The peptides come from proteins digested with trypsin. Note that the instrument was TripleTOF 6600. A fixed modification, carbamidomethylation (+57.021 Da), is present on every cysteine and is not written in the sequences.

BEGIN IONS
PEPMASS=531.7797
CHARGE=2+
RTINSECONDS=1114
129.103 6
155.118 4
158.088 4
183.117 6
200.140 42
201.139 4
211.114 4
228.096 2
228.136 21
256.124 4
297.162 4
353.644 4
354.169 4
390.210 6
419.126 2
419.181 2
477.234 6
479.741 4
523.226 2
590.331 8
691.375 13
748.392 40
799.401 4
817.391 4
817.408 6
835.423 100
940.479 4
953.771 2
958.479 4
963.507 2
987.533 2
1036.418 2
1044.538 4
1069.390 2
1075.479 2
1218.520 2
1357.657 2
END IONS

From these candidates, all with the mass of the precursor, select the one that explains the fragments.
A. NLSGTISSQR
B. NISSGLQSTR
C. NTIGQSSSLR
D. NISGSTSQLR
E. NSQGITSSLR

The answer is NLSGTISSQR, option A. Matching the b and y ions to the spectrum gives 7 for A, 3 for B, 0 for C, 4 for D and 0 for E.

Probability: 0.99
Peak assignments: 390.210 y3 | 477.234 y4 | 590.331 y5 | 691.375 y6 | 748.392 y7 | 835.423 y8 | 228.136 b2 | 817.408 y8-H2O | 297.162 b3-H2O | 200.140 a2